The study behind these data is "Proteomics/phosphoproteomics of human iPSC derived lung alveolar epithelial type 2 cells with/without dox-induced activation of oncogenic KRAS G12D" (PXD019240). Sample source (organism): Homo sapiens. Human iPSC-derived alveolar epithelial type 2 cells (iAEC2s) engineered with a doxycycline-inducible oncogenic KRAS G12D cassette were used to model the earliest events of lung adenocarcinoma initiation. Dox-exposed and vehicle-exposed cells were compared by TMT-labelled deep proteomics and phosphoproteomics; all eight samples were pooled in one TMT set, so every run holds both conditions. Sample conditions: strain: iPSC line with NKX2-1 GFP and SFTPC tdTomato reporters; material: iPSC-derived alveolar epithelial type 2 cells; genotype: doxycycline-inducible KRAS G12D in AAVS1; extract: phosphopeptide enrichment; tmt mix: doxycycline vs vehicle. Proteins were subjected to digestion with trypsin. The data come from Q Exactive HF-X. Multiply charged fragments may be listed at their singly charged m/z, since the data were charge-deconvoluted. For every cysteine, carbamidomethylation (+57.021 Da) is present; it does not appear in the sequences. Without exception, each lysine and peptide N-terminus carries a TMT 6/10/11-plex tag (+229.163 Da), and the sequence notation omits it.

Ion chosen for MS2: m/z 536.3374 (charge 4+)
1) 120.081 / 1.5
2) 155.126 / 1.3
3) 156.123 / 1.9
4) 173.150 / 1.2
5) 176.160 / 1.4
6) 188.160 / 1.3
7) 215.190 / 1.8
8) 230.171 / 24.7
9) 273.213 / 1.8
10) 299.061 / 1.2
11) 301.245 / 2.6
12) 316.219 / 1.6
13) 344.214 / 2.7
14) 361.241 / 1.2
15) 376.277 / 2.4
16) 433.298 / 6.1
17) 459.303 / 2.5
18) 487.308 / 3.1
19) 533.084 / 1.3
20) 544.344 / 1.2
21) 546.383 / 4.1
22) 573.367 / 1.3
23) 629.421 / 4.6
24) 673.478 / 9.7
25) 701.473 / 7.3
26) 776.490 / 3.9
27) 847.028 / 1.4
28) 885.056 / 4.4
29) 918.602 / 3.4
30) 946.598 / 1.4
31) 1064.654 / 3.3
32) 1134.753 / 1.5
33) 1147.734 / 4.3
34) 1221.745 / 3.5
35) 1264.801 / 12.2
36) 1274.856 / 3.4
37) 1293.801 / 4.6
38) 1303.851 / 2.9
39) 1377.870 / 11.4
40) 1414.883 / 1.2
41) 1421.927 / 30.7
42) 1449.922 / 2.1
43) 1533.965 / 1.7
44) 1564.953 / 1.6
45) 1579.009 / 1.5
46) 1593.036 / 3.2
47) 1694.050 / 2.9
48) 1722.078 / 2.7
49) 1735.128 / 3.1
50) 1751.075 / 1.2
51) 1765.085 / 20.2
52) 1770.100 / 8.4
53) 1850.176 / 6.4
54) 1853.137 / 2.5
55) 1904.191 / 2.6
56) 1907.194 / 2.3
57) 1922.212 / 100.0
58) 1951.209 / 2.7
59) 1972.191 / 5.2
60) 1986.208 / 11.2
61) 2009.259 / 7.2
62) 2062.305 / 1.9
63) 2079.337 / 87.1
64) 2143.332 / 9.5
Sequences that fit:
  NKPFKFM[+15.9949]LGK: strong, 90%
Modifications: oxidation on M7
Formula: C90[13C]16H172N18[15N]4O21S
Mass error: -0.1 ppm
Matched intensity: 25%
Bond coverage: 6 of 9
Measured neutral mass: 2141.320 Da
Fragment matches:
1) 120.081 / 1.5 "immonium F"
2) 155.126 / 1.3 "unknown"
3) 156.123 / 1.9 "unknown"
4) 173.150 / 1.2 "unknown"
5) 176.160 / 1.4 "unknown"
6) 188.160 / 1.3 "unknown"
7) 215.190 / 1.8 "unknown"
8) 230.171 / 24.7 "tag ion"
9) 273.213 / 1.8 "unknown"
10) 299.061 / 1.2 "unknown"
11) 301.245 / 2.6 "unknown"
12) 316.219 / 1.6 "a(1)+"
13) 344.214 / 2.7 "b(1)+"
14) 361.241 / 1.2 "unknown"
15) 376.277 / 2.4 "y(1)+"
16) 433.298 / 6.1 "y(2)+"
17) 459.303 / 2.5 "unknown"
18) 487.308 / 3.1 "unknown"
19) 533.084 / 1.3 "unknown"
20) 544.344 / 1.2 "unknown"
21) 546.383 / 4.1 "y(3)+"
22) 573.367 / 1.3 "unknown"
23) 629.421 / 4.6 "y(4)-CH4SO+"
24) 673.478 / 9.7 "a(2)+"
25) 701.473 / 7.3 "b(2)+"
26) 776.490 / 3.9 "y(5)-CH4SO+"
27) 847.028 / 1.4 "unknown"
28) 885.056 / 4.4 "unknown"
29) 918.602 / 3.4 "unknown"
30) 946.598 / 1.4 "unknown"
31) 1064.654 / 3.3 "unknown"
32) 1134.753 / 1.5 "unknown"
33) 1147.734 / 4.3 "unknown"
34) 1221.745 / 3.5 "unknown"
35) 1264.801 / 12.2 "unknown"
36) 1274.856 / 3.4 "unknown"
37) 1293.801 / 4.6 "unknown"
38) 1303.851 / 2.9 "unknown"
39) 1377.870 / 11.4 "y(8)-CH4SO+"
40) 1414.883 / 1.2 "unknown"
41) 1421.927 / 30.7 "a(6)+"
42) 1449.922 / 2.1 "b(6)+"
43) 1533.965 / 1.7 "unknown"
44) 1564.953 / 1.6 "unknown"
45) 1579.009 / 1.5 "unknown"
46) 1593.036 / 3.2 "unknown"
47) 1694.050 / 2.9 "unknown"
48) 1722.078 / 2.7 "unknown"
49) 1735.128 / 3.1 "y(9)-CH4SO+"
50) 1751.075 / 1.2 "unknown"
51) 1765.085 / 20.2 "unknown"
52) 1770.100 / 8.4 "unknown"
53) 1850.176 / 6.4 "unknown"
54) 1853.137 / 2.5 "unknown"
55) 1904.191 / 2.6 "unknown"
56) 1907.194 / 2.3 "unknown"
57) 1922.212 / 100.0 "unknown"
58) 1951.209 / 2.7 "unknown"
59) 1972.191 / 5.2 "unknown"
60) 1986.208 / 11.2 "unknown"
61) 2009.259 / 7.2 "unknown"
62) 2062.305 / 1.9 "unknown"
63) 2079.337 / 87.1 "unknown"
64) 2143.332 / 9.5 "unknown"